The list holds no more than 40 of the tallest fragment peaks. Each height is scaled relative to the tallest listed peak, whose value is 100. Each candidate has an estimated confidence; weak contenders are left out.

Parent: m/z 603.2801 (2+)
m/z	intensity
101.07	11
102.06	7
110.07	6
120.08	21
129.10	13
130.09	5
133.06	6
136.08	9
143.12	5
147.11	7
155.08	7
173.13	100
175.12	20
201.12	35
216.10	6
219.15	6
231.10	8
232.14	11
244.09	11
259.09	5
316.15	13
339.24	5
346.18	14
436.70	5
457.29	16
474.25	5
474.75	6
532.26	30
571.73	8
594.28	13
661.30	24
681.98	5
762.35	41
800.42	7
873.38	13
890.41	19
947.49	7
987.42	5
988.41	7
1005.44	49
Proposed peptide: SLDQTEWNGR
Confidence: 99%
Other possibilities: none close
Modified residues: none; Formula: C50H76N16O19; Precursor error: -1.3 ppm; Backbone bonds with an ion: 8 of 9; Neutral mass: 1204.546 Da
Identified fragments: {"173.13": "a2", "1005.44": "y8", "762.35": "y6", "201.12": "b2", "532.26": "y4", "661.30": "y5", "175.12": "y1", "890.41": "y7", "346.18": "y3", "873.38": "y7-NH3", "316.15": "b3", "232.14": "y2", "101.07": "imm Q", "244.09": "internal-DQ", "231.10": "internal-TE", "988.41": "y8-NH3", "102.06": "imm E", "216.10": "internal-DQ-CO", "987.42": "y8-H2O", "436.70": "y7-H2O 2+"}

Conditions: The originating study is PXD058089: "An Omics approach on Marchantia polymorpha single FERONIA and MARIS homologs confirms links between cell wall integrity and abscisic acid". The sample was obtained from Marchantia polymorpha. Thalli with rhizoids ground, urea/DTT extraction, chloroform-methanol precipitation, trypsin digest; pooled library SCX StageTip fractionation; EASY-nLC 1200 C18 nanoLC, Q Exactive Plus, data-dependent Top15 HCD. The sample: run type: fraction series; material: thallus with rhizoids; pooled conditions: Tak-1, Tak-2, Mpfer-1, Mpmri-1; extract: strong cation exchange fractionation; fraction: SCX fraction 6. For digestion, trypsin was used. Note that the data were acquired on Q Exactive Plus with HCD fragmentation.